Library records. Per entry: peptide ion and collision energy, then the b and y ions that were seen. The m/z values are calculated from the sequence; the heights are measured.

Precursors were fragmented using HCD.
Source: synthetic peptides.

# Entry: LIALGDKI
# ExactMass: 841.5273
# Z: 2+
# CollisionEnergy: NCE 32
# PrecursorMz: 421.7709
# m/z (Th)	I(rel)	assignment
132.102	240	y1
227.175	539	b2
260.197	420	y2
298.213	140	b3
375.224	110	y3
432.245	480	y4
545.329	280	y5
616.366	999	y6
711.440	180	b7
729.451	500	y7

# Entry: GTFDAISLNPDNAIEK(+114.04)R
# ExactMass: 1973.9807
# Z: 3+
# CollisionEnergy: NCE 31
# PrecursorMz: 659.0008
# m/z (Th)	I(rel)	assignment
159.076	120	b2
175.119	130	y1
417.257	190	y2
421.172	80	b4
492.209	120	b5
528.775	689	y8++
546.299	350	y3
585.797	310	y9++
605.293	50	b6
642.339	30	y10++
659.383	579	y4
685.855	180	y11++
730.421	210	y5
742.397	130	y12++
777.915	60	y13++
844.464	360	y6
908.963	70	y15++
959.490	120	y7
1056.543	999	y8
1170.586	260	y9
1370.702	70	y11

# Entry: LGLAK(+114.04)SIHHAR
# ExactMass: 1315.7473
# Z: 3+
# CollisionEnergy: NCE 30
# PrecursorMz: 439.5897
# m/z (Th)	I(rel)	assignment
171.113	180	b2
175.119	150	y1
192.111	30	y3++
246.156	120	y2
260.641	50	y4++
284.197	30	b3
317.183	20	y5++
360.699	40	y6++
383.215	350	y3
481.768	320	y7++
517.286	729	y8++
520.274	350	y4
573.828	390	y9++
602.339	999	y10++
633.358	130	y5
684.404	20	b6
720.390	450	y6
962.528	60	y7
1033.565	50	y8

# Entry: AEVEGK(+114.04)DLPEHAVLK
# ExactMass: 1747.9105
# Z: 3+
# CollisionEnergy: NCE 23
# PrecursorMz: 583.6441
# m/z (Th)	I(rel)	assignment
147.113	60	y1
201.087	420	b2
260.197	50	y2
300.155	80	b3
397.232	150	y7++
429.198	50	b4
453.774	170	y8++
511.287	50	y9++
527.264	30	b9++
632.356	40	y10++
660.867	330	y11++
695.833	40	b12++
725.388	529	y12++
728.357	30	b6
745.368	40	b13++
774.923	999	y13++
793.457	130	y7
801.910	40	b14++
839.444	60	y14++
843.384	60	b7
956.468	40	b8

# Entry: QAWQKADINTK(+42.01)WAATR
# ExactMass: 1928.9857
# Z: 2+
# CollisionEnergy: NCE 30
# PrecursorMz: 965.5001
# m/z (Th)	I(rel)	assignment
175.119	90	y1
200.103	160	b2
276.167	60	y2
347.204	100	y3
386.182	340	b3
418.241	180	y4
514.241	90	b4
604.320	210	y5
642.336	20	b5
708.883	180	y12++
713.373	60	b6
772.913	90	y13++
774.426	110	y6
828.400	70	b7
865.952	300	y14++
875.473	130	y7
901.471	90	y15++
941.484	10	b8
989.516	410	y8
1102.600	390	y9
1217.627	589	y10
1288.664	999	y11
1416.759	470	y12
1544.818	160	y13
1730.897	40	y14

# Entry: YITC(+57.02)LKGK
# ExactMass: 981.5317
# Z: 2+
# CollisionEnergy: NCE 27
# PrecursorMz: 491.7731
# m/z (Th)	I(rel)	assignment
147.113	20	y1
204.134	50	y2
277.155	210	b2
332.229	40	y3
353.699	100	y6++
378.202	30	b3
410.241	50	y7++
445.313	30	y4
538.233	10	b4
605.344	100	y5
706.392	999	y6
819.476	90	y7

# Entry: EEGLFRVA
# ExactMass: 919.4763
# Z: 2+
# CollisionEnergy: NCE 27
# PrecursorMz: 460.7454
# m/z (Th)	I(rel)	assignment
189.123	30	y2
259.092	80	b2
303.192	30	y5++
316.114	30	b3
331.703	20	y6++
345.224	230	y3
492.293	999	y4
605.377	70	y5
662.398	639	y6
791.441	40	y7

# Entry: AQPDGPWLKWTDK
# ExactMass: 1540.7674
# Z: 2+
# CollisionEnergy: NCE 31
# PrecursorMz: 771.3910
# m/z (Th)	I(rel)	assignment
147.113	50	y1
200.103	330	b2
262.140	40	y2
363.187	50	y3
537.293	20	y8++
549.267	70	y4
565.803	220	y9++
623.317	40	y10++
671.843	999	y11++
677.362	80	y5
790.446	50	y6
976.525	10	y7
1073.578	50	y8
1130.599	140	y9
1245.626	40	y10
1342.679	390	y11